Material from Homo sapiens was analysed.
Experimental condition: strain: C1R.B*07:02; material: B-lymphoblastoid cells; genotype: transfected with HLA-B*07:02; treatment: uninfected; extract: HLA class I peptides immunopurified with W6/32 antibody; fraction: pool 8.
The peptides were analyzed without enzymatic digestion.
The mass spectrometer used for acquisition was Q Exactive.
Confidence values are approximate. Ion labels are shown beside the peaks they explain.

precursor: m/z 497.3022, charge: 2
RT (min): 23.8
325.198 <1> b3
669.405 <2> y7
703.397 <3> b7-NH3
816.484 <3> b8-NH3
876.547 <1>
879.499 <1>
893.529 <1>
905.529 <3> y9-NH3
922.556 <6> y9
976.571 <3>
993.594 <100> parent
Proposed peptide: APRAPRALAA
Conf.: toss-up
Observed mass: 992.590 Da